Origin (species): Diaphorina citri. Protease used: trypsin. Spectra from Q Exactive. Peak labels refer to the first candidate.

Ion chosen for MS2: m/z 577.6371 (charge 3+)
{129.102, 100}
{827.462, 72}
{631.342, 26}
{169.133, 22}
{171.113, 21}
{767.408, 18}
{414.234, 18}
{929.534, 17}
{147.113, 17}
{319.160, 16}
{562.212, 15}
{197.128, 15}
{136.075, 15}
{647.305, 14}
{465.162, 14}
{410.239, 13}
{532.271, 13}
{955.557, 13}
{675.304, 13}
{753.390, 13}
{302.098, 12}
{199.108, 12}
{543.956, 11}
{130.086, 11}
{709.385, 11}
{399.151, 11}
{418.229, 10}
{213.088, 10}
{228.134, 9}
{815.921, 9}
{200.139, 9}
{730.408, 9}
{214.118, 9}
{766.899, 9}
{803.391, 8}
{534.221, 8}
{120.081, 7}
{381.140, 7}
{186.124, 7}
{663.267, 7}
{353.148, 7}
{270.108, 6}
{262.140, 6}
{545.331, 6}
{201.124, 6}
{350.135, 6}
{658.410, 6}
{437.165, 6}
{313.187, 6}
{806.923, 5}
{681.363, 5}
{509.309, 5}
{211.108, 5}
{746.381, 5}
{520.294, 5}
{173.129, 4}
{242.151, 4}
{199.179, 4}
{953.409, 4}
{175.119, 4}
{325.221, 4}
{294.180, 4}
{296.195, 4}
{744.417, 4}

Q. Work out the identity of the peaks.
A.
147.113,y(1)+ +K
262.140,y(2)+ +D
319.160,y(3)+ +G
418.229,y(4)+ +V
532.271,y(5)+ +N
631.342,y(6)+ +V
730.408,y(7)+ +V
827.462,y(8)+ +P
414.234,y(8)++
955.557,y(9)+ +K
709.385,y(13)++
766.899,y(14)++ +N(deam)
543.956,y(15)+++ +P
199.108,b(2)+ +TP
663.267,b(6)+
129.102,y(1)-H2O+
130.086,y(1)-NH3+
806.923,y(15)-NH3++
353.148,b(4)-H2O+
171.113,a(2)+
270.108,int(PN(deam)G)
296.195,int(PVV)
302.098,int(N(deam)GE)
313.187,int(VVN)
325.221,int(KPV)
350.135,int(GEY)
399.151,int(PN(deam)GE)
410.239,int(PVVN)
465.162,int(N(deam)GEY)
509.309,int(PVVNV)
562.212,int(PN(deam)GEY)
136.075,Imm-Y

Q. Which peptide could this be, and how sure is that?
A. TPN(deam)GEYIKPVVNVGDK, probability 98%